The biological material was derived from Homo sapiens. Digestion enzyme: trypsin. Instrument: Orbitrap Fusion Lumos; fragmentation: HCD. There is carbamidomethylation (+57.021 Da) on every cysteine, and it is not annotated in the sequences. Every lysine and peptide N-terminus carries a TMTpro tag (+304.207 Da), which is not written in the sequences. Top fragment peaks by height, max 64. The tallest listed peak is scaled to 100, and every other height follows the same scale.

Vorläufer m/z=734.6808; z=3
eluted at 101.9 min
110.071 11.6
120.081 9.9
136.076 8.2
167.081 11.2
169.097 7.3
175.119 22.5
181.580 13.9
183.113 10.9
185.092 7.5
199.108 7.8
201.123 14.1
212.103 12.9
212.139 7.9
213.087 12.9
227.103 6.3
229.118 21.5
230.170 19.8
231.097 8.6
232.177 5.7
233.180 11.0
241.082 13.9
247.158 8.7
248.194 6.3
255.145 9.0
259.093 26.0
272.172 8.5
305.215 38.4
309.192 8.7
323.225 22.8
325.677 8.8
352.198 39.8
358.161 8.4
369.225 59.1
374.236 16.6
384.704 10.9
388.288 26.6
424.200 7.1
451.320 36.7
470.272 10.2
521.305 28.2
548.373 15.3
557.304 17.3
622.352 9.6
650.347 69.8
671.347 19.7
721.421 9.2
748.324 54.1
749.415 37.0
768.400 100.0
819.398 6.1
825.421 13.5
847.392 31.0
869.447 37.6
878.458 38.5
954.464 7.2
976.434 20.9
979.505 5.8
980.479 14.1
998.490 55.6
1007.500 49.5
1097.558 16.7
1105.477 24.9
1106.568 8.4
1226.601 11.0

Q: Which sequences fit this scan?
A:
- S[Phospho]FEVEEVETPNSTPPR, probability 0.99

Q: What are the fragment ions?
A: 120.081 [immonium F], 175.119 [y1], 199.108 [int TP], 201.123 [int EV-CO], 212.103 [int PN], 213.087 [int ET-H2O], 229.118 [int EV], 231.097 [int ET], 241.082 [int EE-H2O], 255.145 [y2-NH3], 259.093 [int EE], 272.172 [y2], 305.215 [whole tag], 352.198 [y3-NH3], 358.161 [int EVE], 369.225 [y3], 384.704 [y7++], 470.272 [y4], 521.305 [b2-H3PO4], 557.304 [y5], 650.347 [b3-H3PO4], 671.347 [y6], 748.324 [b3], 749.415 [b4-H3PO4], 768.400 [y7], 819.398 [a4], 847.392 [b4], 869.447 [y8], 878.458 [b5-H3PO4], 976.434 [b5], 980.479 [y9-H2O], 998.490 [y9], 1007.500 [b6-H3PO4], 1097.558 [y10], 1105.477 [b6], 1106.568 [b7-H3PO4], 1226.601 [y11]